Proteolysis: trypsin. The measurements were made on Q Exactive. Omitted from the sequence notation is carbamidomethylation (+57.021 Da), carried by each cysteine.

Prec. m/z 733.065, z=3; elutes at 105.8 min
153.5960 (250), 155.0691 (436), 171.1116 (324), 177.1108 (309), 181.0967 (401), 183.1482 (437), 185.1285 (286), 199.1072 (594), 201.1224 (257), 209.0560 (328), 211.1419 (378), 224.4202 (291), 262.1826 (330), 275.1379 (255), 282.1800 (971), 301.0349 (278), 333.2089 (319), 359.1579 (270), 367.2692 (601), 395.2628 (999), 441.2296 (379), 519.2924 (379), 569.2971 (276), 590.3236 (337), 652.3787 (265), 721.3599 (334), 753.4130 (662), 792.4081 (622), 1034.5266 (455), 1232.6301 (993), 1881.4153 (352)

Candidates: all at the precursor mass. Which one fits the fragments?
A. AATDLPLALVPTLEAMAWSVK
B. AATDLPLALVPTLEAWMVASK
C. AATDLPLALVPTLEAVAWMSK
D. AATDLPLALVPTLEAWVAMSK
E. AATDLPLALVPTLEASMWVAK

The answer is A. Matched b and y ions by option: 10 for A, 7 for B, 7 for C, 7 for D and 7 for E.

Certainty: very high, 99%
Peaks accounted for: 333.2089 is y3; 519.2924 is y4; 590.3236 is y5; 721.3599 is y6; 792.4081 is y7; 1034.5266 is y9; 1232.6301 is y11; 359.1579 is b4; 569.2971 is b6; 753.4130 is b8; 282.1800 is int PLA; 395.2628 is int LPLA